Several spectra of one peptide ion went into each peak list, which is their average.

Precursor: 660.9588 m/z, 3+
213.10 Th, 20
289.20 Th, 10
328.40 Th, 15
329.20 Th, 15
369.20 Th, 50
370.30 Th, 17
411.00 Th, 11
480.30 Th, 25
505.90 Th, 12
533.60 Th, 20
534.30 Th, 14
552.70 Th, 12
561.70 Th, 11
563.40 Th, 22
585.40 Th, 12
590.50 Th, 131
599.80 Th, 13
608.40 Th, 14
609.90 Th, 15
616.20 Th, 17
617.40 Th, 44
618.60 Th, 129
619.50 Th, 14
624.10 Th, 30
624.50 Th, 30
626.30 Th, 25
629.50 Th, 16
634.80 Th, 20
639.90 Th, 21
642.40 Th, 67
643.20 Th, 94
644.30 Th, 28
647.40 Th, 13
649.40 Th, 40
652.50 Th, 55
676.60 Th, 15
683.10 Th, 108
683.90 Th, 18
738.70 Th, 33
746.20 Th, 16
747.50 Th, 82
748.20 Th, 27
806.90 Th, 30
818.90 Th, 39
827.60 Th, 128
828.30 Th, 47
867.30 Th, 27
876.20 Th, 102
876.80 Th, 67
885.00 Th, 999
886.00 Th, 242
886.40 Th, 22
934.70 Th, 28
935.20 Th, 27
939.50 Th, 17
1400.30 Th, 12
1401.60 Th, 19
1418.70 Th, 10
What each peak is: 369.20 y3; 563.40 y5; 618.60 y11²⁺; 683.10 y12²⁺; 747.50 y13²⁺; 827.60 y14²⁺; 885.00 y15²⁺; 934.70 y16²⁺; 213.10 b2; 617.40 b5; 806.90 b14²⁺; 876.20 y15-H2O²⁺ or y15-NH3²⁺; 370.30 y3+i
Candidate: LVDC[Carbamidomethyl]EEGNYNSHGHPPR
Reliability: 99%
PTMs: carbamidomethylation on C4
Molecular formula: C82H121N27O29S
Monoisotopic mass: 1979.8544 Da
Backbone bonds with an ion: 8 of 16
Taxon: Schizosaccharomyces pombe
Order taken from the database: G7-H12, G13-H14, P15-R17

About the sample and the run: Source species: Schizosaccharomyces pombe. The technique used to fragment the peptides was CID. MS2 resolution: low (0.5 m/z tolerance).